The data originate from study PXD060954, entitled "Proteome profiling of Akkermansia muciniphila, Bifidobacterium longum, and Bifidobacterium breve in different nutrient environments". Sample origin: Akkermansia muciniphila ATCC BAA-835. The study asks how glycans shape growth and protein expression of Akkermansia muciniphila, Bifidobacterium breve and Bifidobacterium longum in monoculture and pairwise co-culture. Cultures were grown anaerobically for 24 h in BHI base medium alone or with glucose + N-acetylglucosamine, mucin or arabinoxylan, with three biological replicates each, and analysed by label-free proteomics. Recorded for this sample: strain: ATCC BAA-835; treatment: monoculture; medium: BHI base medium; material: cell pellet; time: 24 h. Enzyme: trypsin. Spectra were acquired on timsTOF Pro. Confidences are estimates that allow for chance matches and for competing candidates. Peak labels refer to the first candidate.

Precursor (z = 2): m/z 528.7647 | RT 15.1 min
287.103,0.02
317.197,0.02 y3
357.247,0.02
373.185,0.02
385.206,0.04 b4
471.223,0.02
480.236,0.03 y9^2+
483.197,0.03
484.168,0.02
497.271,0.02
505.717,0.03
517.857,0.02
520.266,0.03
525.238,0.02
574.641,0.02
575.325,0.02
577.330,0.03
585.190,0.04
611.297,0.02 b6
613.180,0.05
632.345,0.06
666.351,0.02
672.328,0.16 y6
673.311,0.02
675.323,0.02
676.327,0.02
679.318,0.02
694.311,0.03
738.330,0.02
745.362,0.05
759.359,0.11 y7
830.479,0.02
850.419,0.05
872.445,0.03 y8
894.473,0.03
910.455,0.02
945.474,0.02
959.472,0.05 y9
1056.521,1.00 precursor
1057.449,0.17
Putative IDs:
1. PSLSPEEAAR | strong, 90%
Modified residues: none; Molecular formula: C44H73N13O17; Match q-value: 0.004; Protein: Cysteine--tRNA ligase (cysS, B2UQX2); Residues: 389-398; Neutral mass: 1055.515 Da